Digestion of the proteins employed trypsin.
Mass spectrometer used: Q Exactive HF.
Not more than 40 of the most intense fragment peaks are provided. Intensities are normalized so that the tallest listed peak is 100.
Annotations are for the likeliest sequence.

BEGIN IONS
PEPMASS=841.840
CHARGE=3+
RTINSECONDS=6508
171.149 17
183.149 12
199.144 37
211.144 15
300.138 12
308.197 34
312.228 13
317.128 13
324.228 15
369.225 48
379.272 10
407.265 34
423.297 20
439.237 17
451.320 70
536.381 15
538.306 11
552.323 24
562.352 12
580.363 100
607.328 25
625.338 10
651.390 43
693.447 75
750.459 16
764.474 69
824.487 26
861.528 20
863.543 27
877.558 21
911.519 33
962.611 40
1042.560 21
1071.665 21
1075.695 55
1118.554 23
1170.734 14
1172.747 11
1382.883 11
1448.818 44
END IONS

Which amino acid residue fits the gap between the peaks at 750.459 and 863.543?
The step is 113.084; leucine or isoleucine (L/I) has residue mass 113.084 and matches it.

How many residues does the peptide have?
Its length is 20 residues.

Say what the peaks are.
m/z 580.363: y2
m/z 693.447: y3
m/z 451.320: y1
m/z 1075.695: b10
m/z 1448.818: y10
m/z 651.390: internal PMPILV
m/z 962.611: b9
m/z 199.144: b2
m/z 407.265: internal VLPP
m/z 308.197: internal LPP
m/z 911.519: y5
m/z 863.543: b8
m/z 824.487: y4
m/z 552.323: internal PMPIL
m/z 1042.560: y6
m/z 423.297: internal PILV
m/z 439.237: internal LPMP
m/z 171.149: a2
m/z 750.459: b7
m/z 536.381: internal PILVL
m/z 324.228: internal PIL
m/z 211.144: internal LP
m/z 312.228: b3
m/z 183.149: internal LP-CO
m/z 562.352: y2-H2O
m/z 538.306: internal PPIVM
m/z 1172.747: b11
m/z 1382.883: b13
m/z 625.338: internal PPIVMS

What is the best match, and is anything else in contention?
VVLPMPILVLPPIVMSMLEK(tmtpro), near certain, 99%

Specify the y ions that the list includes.
y1, y2, y3, y4, y5, y6 and y10.